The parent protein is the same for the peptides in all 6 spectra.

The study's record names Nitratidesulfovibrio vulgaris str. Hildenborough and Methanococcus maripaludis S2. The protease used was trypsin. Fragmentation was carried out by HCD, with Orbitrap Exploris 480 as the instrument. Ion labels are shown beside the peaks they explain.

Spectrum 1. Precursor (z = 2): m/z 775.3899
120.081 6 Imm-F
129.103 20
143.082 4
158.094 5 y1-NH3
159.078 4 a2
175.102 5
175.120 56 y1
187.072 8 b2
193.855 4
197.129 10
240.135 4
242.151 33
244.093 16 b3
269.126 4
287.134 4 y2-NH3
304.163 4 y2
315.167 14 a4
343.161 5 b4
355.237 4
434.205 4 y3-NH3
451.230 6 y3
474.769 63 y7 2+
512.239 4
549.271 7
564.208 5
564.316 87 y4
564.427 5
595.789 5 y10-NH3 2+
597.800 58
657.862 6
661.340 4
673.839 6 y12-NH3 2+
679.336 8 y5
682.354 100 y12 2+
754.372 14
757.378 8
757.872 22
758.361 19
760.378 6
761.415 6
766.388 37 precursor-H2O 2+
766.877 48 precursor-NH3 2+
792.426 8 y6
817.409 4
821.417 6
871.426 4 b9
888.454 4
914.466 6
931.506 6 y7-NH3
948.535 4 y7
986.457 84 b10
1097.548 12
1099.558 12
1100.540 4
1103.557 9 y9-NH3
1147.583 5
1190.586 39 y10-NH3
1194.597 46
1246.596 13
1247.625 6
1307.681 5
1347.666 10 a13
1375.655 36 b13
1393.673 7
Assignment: GEGVSGDRIDLFER, 99%

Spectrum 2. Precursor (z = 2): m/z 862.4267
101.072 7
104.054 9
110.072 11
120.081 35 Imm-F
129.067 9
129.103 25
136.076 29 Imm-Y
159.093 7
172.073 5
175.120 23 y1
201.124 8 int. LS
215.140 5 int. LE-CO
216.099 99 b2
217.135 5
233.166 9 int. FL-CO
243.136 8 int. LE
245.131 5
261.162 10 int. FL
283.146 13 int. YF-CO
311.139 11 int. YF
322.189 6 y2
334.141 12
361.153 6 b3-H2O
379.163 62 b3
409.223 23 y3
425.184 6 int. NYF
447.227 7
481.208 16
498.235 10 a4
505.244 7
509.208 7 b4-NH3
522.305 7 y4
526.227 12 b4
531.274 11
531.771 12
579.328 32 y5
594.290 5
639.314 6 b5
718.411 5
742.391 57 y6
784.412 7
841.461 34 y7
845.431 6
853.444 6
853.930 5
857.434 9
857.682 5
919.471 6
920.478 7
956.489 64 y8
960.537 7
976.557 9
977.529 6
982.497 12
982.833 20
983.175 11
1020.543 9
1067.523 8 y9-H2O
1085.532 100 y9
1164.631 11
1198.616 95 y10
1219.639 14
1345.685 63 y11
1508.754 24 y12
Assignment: TNYFLEDVYGLSFR, 99%

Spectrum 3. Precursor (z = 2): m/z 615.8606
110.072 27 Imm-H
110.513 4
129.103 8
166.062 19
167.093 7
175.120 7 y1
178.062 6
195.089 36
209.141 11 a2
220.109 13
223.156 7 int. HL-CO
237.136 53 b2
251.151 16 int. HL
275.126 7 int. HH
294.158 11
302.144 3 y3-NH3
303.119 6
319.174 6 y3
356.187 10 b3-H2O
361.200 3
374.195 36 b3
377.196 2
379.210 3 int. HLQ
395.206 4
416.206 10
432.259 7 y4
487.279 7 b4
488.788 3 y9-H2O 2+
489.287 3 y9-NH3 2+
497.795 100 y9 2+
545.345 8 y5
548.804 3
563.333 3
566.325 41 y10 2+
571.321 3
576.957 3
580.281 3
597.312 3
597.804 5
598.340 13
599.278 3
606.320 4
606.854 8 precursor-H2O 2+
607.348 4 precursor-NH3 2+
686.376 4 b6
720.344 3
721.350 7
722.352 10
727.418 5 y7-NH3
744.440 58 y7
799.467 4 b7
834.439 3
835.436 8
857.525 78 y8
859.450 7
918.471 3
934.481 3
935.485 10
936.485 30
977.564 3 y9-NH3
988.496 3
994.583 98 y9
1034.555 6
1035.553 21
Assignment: VHHLQAIISGR, 99%

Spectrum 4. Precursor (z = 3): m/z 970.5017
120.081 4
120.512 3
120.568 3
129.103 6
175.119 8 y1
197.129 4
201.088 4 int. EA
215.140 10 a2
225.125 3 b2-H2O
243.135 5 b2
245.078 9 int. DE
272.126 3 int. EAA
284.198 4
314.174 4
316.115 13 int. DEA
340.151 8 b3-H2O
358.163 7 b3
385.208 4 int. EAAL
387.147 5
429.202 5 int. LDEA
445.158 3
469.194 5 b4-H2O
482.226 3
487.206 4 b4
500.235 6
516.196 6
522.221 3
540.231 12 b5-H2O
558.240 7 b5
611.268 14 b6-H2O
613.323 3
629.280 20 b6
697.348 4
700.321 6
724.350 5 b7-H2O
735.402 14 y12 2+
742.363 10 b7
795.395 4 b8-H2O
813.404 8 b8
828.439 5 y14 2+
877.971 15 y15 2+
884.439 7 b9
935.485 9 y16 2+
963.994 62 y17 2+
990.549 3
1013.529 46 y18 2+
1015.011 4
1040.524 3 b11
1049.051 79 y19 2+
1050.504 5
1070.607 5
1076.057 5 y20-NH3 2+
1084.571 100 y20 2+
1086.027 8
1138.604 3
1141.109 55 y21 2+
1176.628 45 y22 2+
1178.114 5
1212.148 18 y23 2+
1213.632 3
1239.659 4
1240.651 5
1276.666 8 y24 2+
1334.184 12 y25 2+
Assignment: ELDEAALAAVGDVADESERTVLLMVHR, 99%

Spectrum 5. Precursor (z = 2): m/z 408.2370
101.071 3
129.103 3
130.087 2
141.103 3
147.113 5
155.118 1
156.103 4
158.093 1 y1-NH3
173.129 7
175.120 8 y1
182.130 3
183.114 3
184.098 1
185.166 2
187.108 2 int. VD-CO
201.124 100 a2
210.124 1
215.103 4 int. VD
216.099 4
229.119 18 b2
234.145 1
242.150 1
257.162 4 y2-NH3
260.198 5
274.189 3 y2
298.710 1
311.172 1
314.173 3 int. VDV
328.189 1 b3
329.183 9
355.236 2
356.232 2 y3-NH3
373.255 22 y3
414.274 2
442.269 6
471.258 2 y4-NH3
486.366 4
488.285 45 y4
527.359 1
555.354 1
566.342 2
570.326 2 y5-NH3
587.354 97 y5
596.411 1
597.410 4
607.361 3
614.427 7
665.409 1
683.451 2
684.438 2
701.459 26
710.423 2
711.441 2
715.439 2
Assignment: DIVDVVR, 99%

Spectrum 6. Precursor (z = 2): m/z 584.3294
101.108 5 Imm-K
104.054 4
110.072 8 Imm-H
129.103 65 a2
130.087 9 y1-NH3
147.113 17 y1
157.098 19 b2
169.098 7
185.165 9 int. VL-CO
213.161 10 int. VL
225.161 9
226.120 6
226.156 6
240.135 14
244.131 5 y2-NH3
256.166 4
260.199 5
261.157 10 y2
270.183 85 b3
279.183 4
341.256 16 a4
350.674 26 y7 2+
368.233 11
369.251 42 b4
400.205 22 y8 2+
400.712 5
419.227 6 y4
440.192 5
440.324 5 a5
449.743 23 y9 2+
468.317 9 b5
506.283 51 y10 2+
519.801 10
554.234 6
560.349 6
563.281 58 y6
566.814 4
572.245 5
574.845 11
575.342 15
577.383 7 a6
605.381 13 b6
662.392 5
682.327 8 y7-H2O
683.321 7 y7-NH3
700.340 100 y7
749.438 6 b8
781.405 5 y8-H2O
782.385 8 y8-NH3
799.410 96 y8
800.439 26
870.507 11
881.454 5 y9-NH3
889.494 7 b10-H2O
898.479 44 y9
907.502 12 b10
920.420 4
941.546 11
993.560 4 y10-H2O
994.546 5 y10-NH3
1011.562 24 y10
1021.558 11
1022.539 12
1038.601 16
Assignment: GVLVVHGSSANK, 99%

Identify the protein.
Glu/Leu/Phe/Val dehydrogenase family protein (DVU_0964, Q72DG5, Nitratidesulfovibrio vulgaris).

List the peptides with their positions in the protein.
VHHLQAIISGR (63-73), GEGVSGDRIDLFER (157-170), ELDEAALAAVGDVADESERTVLLMVHR (377-403), TNYFLEDVYGLSFR (411-424), GVLVVHGSSANK (780-791), DIVDVVR (944-950).

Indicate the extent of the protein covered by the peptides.
85/997 residues (9%).